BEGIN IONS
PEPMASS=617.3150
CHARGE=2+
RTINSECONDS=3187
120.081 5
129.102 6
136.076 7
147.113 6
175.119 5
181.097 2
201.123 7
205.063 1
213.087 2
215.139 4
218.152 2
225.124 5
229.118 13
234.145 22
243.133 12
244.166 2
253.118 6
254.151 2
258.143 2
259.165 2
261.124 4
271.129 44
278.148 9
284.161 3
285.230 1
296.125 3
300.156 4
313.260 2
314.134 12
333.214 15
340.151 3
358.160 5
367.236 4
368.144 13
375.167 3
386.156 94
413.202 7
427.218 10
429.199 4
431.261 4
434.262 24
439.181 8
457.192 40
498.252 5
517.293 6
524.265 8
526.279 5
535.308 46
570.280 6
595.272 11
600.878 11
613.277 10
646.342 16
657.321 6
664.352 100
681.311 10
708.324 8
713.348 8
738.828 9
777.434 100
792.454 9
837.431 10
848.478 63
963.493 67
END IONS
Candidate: (fo)-ELDALETTVSK, probability 0.85 or another sequence or form, probability 0.15
PTMs: formylation on the N-terminus | Elemental formula: C52H88N12O22 | Mass error: +1.5 ppm | Cleavages seen: 9 of 10 | Protein: Sugar phosphate transporter domain-containing protein (CHLRE_01g045550v5, A8HN02) | Residues: 69-79 | Measured neutral mass: 1232.615 Da | Order not shown by the fragments: E1-L2
Fragment annotation: y7 777.434, y6 664.352, b3 386.156, y9 963.493, y8 848.478, y5 535.308, b2 271.129, b4 457.192, y4 434.262, y2 234.145, y6-18 646.342, y3 333.214, int(LD) 229.118, b3-18 368.144, a2 243.133, b6-18 681.311, b4-18 439.181, int(TV) 201.123, b2-18 253.118, y1 147.113, y1-18 129.102, b5 570.280, y5-18 517.293, a3 358.160, int(LDA) 300.156, a4 429.199

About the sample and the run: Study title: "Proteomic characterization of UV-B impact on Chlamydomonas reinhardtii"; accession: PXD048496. Derived from Chlamydomonas reinhardtii. Conditions of this sample: material: cells, membrane-enriched pellet; treatment: control (UV-B blocked); time: 16 h; medium: High Salt Medium. Enzyme used for proteolysis: trypsin. MS instrument: Q Exactive HF.